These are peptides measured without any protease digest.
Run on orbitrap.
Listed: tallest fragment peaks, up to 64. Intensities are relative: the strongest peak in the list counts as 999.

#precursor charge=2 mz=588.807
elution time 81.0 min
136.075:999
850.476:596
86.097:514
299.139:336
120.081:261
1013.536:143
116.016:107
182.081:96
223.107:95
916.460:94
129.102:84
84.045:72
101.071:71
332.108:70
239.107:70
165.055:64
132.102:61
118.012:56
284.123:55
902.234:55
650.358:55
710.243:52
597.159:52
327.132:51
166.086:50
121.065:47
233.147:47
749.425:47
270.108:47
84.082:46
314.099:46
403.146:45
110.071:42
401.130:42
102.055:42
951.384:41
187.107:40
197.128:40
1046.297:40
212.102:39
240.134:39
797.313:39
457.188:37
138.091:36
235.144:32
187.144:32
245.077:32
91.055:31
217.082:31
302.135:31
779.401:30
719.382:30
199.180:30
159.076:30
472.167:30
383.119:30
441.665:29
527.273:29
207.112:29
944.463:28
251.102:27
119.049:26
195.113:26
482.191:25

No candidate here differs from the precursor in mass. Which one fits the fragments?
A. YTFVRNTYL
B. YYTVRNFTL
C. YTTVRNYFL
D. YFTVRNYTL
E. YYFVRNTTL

B, that is, YYTVRNFTL.

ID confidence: secure, 99%
Assigned peaks: y1 132.102, y2 233.147, y5 650.358, y6 749.425, y7 850.476, y8 1013.536, b2 327.132, b7 944.463, a2 299.139, a7 916.460, imm L/I 86.097, imm F 120.081, imm Y 136.075